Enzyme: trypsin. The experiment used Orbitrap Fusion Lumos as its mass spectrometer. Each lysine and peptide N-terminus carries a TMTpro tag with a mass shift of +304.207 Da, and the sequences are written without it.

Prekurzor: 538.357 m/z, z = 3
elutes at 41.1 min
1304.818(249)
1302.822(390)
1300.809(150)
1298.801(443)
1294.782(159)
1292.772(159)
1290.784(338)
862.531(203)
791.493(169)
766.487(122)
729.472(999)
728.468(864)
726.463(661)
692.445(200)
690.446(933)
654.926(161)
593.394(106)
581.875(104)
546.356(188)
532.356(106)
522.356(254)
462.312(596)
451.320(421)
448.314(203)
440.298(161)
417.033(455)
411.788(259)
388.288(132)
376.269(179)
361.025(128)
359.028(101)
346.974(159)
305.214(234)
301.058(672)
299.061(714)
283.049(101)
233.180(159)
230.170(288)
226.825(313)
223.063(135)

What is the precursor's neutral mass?
Subtract 1.00728 from the m/z and multiply the result by 3: 1612.049 Da.

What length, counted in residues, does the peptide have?
7 residues long.

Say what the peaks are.
305.21 tag ion, 451.32 y(1), 462.31 b(3)^2, 522.36 y(2), 532.36 precursor-H2O^3, 546.36 b(5)^2, 581.88 b(6)^2, 593.39 y(3), 690.45 y(4)

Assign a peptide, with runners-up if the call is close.
1. SVKPAAK (98%)

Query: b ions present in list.
b3, b5 and b6.

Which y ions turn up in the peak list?
y1, y2, y3 and y4.